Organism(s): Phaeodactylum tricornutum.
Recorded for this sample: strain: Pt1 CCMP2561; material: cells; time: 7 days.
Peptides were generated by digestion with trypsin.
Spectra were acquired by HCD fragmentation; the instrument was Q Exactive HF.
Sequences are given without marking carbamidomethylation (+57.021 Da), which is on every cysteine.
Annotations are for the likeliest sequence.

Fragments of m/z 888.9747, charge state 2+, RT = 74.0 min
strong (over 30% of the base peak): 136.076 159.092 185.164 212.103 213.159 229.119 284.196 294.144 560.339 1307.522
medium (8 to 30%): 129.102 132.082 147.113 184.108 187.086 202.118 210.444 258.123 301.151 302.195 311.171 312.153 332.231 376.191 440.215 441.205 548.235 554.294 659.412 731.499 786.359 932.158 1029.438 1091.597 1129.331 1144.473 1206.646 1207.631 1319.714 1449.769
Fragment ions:
212.103  b2-H2O
560.339  y5
332.231  y3
311.171  b3-H2O
129.102  y1-H2O
312.153  b3-NH3
1206.646  y11
1091.597  y10
1319.714  y12
440.215  b4-H2O
147.113  y1
301.151  int DGK
659.412  y6
441.205  b4-NH3
202.118  a2
Putative peptide: QTVEIDGDFLVLDGKK (0.90)
Formula: C79H129N19O27; Calculated monoisotopic mass: 1775.9305 Da; Explained intensity: 30%; Bond coverage: 7 of 15; From protein: Glyceraldehyde-3-phosphate dehydrogenase (GapC1, Q9M7R4); Neutral mass: 1775.935 Da